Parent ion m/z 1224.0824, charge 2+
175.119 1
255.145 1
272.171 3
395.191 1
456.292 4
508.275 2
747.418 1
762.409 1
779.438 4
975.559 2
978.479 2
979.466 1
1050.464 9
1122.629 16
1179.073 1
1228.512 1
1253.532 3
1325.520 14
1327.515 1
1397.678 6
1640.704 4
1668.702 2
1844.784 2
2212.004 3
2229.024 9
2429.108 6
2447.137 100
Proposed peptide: FAPPLNLC(+57.02)DC(+57.02)DFPVPPEAIPR and a sodium ion in place of a proton (+21.982 Da), position not fixed by the fragments
Confidence: 0.40
Other candidates: anything else (confidence 0.60)
Matched peaks: 175.119 [y1], 255.145 [y2-NH3], 272.171 [y2], 395.191 [int(PPEA)], 456.292 [y4], 508.275 [int(PPEAI)], 762.409 [y7-NH3], 779.438 [y7], 975.559 [y9], 1050.464 [b9], 1122.629 [y10], 1325.520 [b11], 1397.678 [y12], 1640.704 [a14], 1668.702 [b14], 1844.784 [b16-H2O], 2212.004 [y19-NH3], 2229.024 [y19], 2447.137 [precursor]

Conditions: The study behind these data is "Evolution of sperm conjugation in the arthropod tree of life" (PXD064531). The sample: organism: Cuerna striata; material: spermatostyles (pooled from several males); extract: SDS-PAGE gel slice, in-gel tryptic digest; fraction: gel slice 3. Proteins were proteolysed with trypsin. Note that the instrument was Orbitrap Fusion Lumos.